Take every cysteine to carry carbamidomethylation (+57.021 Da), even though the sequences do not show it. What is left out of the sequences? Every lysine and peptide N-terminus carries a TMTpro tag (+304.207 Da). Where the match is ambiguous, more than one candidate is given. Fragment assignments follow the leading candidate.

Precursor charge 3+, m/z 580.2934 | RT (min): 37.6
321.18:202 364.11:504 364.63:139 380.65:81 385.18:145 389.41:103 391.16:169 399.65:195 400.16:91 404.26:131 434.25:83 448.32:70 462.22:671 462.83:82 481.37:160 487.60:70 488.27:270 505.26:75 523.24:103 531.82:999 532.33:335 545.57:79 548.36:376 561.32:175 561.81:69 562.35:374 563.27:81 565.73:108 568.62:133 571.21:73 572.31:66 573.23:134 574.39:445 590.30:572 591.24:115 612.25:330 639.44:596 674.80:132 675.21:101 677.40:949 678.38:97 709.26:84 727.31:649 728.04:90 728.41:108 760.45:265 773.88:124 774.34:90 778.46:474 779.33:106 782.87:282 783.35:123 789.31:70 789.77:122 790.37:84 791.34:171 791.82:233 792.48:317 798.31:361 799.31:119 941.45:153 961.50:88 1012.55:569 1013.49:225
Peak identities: 391.16 (y3), 462.22 (y4), 590.30 (y5), 727.31 (y6), 364.11 (y6²⁺), 798.31 (y7), 399.65 (y7²⁺), 961.50 (y8), 481.37 (y8²⁺), 531.82 (y9²⁺), 404.26 (b1), 505.26 (b2), 562.35 (b3), 677.40 (b4), 778.46 (b5), 941.45 (b6), 1012.55 (b7), 639.44 (b9²⁺), 674.80 (b10²⁺), 782.87 (b12²⁺), 573.23 (y5-NH3), 760.45 (b5-H2O), 773.88 (b12-H2O²⁺), 574.39 (precursor-H2O³⁺), 563.27 (b3+i), 591.24 (y5+i), 678.38 (b4+i), 779.33 (b5+i), 799.31 (y7+i), 1013.49 (b7+i)
Call: VTGDTYAHQASER, 99%
Mods: only the fixed ones; Chemical formula: C67[13C]7H116N20[15N]2O26; Calculated monoisotopic mass: 1737.8607 Da; Error: -1.3 ppm; Intensity explained: 67%; Bonds covered: 11 of 12; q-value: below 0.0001; Protein: Beta-lactamase-related domain-containing protein (KY5_5819, A0A291QH41); Position in protein: 213-225; Protein's organism: Streptomyces formicae; Precursor neutral mass: 1737.858 Da

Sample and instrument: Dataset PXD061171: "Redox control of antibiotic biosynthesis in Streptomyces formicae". The analysed material came from Streptomyces formicae. Sample conditions: material: whole-cell biomass; medium: SFM agar; time: 5 days growth. Cleaved with trypsin. Which instrument and fragmentation? Orbitrap Eclipse and CID. Fragment masses are of low resolution, good to about 0.5 m/z.